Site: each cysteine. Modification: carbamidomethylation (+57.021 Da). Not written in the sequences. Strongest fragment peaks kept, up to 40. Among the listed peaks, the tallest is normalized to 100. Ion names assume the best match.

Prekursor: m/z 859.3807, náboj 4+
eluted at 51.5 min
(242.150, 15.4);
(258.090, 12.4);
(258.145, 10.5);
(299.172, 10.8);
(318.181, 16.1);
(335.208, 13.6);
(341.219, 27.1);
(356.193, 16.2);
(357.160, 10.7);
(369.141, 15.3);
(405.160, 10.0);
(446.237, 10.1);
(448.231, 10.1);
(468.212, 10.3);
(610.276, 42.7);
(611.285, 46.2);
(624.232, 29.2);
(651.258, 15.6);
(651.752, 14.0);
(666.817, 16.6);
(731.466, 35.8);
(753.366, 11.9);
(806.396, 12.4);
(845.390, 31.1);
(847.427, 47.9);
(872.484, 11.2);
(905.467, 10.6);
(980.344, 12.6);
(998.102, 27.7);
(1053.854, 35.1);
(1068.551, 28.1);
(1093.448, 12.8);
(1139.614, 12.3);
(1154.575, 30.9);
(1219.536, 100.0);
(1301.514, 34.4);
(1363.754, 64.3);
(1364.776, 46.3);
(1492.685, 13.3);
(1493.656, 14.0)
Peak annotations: y3 +CLR = 448.231, y6 +HVY = 847.427, y9 +PCD = 1219.536, y9²⁺ = 610.276, y10²⁺ +L = 666.817, b3 +FGI = 318.181, b4 +Q = 446.237, internal-GIQ = 299.172, internal-PVC = 357.160, internal-PCF = 405.160
Putative IDs:
1) FGIQPCFICHGDAQDPVCLPCDHVYCLR: 0.60
2) another sequence or form: 0.40
Precursor neutral mass: 3433.494 Da

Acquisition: Organism: Mus musculus. The study asks how glucose availability shapes the cargo of extracellular vesicles released by gastric cancer cells. GAN-KP mouse gastric cancer cells were cultured in normal glucose, high glucose or long-term high glucose (a model of chronic diabetes), and EVs from the conditioned media were profiled by proteomics and transcriptomics. The sample: strain: GAN-KP gastric cancer cells; material: extracellular vesicles from conditioned medium. Peptides were produced with trypsin as the protease. MS/MS acquired on Q Exactive.